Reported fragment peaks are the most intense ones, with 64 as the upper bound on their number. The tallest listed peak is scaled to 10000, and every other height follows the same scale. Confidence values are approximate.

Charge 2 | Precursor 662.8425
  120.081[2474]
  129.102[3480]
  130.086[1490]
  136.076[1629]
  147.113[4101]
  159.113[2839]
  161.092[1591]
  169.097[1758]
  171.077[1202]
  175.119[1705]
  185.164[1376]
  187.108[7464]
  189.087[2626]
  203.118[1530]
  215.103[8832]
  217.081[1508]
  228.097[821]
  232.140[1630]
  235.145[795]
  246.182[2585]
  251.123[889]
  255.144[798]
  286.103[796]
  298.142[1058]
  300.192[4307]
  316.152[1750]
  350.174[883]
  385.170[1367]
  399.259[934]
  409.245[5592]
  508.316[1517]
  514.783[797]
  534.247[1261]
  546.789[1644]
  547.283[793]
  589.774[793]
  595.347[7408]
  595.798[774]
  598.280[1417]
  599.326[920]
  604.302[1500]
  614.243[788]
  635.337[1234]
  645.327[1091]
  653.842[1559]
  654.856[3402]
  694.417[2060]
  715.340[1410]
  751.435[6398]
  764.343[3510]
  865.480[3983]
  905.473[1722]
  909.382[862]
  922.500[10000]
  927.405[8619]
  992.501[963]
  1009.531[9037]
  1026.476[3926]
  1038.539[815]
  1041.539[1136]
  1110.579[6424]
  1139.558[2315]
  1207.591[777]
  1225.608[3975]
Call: VDTSGNGVSVYVK
Conf.: near certain
Lower-ranked matches: nothing close
Matched intensity: 65%
Backbone bonds with an ion: 12 of 12
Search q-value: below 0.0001
Protein: Dihydrolipoyl dehydrogenase (Celly_0193, F0RGK3)
Location: 239-251
Taxon: Cellulophaga lytica
Precursor neutral mass: 1323.670 Da
Order taken from the database: none
Peak assignments: 129.10 (y1-H2O), 130.09 (y1-NH3), 136.08 (Y immonium), 147.11 (y1), 161.09 (TS-CO internal), 171.08 (TS-H2O internal), 187.11 (a2), 189.09 (TS internal), 215.10 (b2), 217.08 (DT internal), 246.18 (y2), 298.14 (b3-H2O), 316.15 (b3), 350.17 (SVY internal), 385.17 (b4-H2O), 409.25 (y3), 508.32 (y4), 546.79 (y11-H2O^2+), 547.28 (y11-NH3^2+), 595.35 (y5), 604.30 (y12-H2O^2+), 614.24 (b7-NH3), 653.84 (precursor-H2O^2+), 694.42 (y6), 751.44 (y7), 865.48 (y8), 905.47 (y9-NH3), 922.50 (y9), 992.50 (y10-NH3), 1009.53 (y10), 1110.58 (y11), 1207.59 (y12-H2O), 1225.61 (y12)

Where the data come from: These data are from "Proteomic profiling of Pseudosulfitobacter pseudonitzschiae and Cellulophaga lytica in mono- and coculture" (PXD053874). The study's record names Cellulophaga lytica and Pseudosulfitobacter pseudonitzschiae. Sample details: material: cells from agar colonies; medium: RMAR agar (1.2% agar). Enzyme: trypsin. Recorded with HCD fragmentation (instrument: Orbitrap Exploris 480).